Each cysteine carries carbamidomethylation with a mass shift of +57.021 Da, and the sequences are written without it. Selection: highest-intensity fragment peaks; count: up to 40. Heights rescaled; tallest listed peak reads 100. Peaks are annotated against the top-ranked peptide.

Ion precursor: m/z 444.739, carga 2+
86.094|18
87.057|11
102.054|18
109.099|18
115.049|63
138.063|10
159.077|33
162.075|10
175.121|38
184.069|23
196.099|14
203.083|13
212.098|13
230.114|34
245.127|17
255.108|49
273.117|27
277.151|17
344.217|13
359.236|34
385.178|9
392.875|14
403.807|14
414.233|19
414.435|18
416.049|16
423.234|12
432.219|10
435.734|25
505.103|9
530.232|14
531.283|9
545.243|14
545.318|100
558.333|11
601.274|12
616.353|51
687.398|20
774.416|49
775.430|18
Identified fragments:
y1 +R 175.121
y3 +AL 359.236
y4 +W 545.318
y5 +A 616.353
y6 +A 687.398
y7 +S 774.416
b1 +[Carbamyl]-A 115.049
b3 +SA 273.117
b5 +AW 530.232
b6 +A 601.274
b2-H2O 184.069
b3-H2O 255.108
a1 87.057
a3 245.127
precursor-H2O^2 435.734
int SA 159.077
int SAA 230.114
imm L/I 86.094
Candidates, best first:
1) [Carbamyl]-ASAAWALR (fairly high)
Mods: carbamylation on the N-terminus; Formula: C39H61N13O11; Theoretical neutral mass: 887.4614 Da; Intensity explained: 67%; Bond coverage: 7 of 7; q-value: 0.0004; Species: Haloferax mediterranei; Residues the ladder does not order: none

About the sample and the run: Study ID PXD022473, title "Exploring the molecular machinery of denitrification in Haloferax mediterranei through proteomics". The sample derives from Haloferax mediterranei ATCC 33500. Sample conditions: strain: R-4 (ATCC 33500); material: membrane fraction (detergent micelles); genotype: wild type; treatment: anaerobic with 50 mM nitrate (denitrifying); time: 6 days anaerobic incubation; medium: 20% salt water with 0.5% yeast extract; extract: Triton X-100 solubilised membrane proteins; method: reversed-phase peptide LC, positive ESI QTOF, Auto MS/MS. Cleaved with trypsin. The experiment used CID for fragmentation.